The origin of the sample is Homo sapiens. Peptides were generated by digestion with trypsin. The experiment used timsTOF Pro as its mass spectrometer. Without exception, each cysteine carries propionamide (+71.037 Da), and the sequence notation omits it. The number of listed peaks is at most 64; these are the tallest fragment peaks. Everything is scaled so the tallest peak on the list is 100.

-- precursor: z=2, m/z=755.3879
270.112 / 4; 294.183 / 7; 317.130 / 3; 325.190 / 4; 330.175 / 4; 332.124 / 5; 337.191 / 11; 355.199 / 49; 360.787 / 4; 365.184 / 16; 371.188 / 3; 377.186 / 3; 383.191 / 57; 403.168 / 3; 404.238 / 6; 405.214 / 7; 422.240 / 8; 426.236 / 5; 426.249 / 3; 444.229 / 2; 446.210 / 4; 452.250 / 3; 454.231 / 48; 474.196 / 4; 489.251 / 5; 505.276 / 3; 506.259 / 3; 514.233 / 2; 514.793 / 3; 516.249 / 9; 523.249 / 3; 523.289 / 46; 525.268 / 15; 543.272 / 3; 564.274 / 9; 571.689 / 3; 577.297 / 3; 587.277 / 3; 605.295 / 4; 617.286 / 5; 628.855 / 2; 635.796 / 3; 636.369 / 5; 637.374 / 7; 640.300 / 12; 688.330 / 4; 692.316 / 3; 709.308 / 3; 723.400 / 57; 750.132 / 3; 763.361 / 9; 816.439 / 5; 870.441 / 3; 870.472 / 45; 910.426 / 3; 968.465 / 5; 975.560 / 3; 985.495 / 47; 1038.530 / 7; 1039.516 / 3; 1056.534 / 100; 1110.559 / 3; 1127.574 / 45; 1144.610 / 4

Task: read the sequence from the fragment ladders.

Since the precursor at m/z 755.3879 has charge 2+, its neutral mass is 1508.761 Da.

Series: y; read from: C-terminus; start: water plus a proton (19.018):
y2 294.183: +275.165 = maybe F + K; order not shown
y3 422.240: +128.057 = Q
y4 523.289: +101.049 = T
y5 636.369: +113.080 = L/I
y6 723.400: +87.031 = S
y7 870.472: +147.072 = F
y8 985.495: +115.023 = D
y9 1056.534: +71.039 = A
y10 1127.574: +71.040 = A
From the last y ion to the whole peptide (MH+): 382.19 = a gap that this step does not resolve

b series | from N-terminus | start H+ (1.007):
b 270.112: +269.105 = a gap that this step does not resolve
b 383.191: +113.079 = L/I
b 454.231: +71.040 = A
b 525.268: +71.037 = A
b 640.300: +115.032 = D

What the steps support is {269.105}LAADFSLTQ{275.165}; they leave the rest open. Any L could be I.

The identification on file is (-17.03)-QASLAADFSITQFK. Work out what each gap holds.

- (-17.03)-QAS: calculated 269.101, observed 269.105
- FK: calculated 275.163, observed 275.165
The whole peptide comes to 1508.751 Da, against 1508.761 measured.

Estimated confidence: very high, 99%
Peak identities:
270.112 b3
294.183 y2
355.199 a4
365.184 b4-H2O
383.191 b4
405.214 y3-NH3
422.240 y3
426.236 a5
454.231 b5
505.276 y4-H2O
506.259 y4-NH3
523.289 y4
525.268 b6
636.369 y5
640.300 b7
723.400 y6
870.472 y7
968.465 y8-NH3
985.495 y8
1038.530 y9-H2O
1039.516 y9-NH3
1056.534 y9
1110.559 y10-NH3
1127.574 y10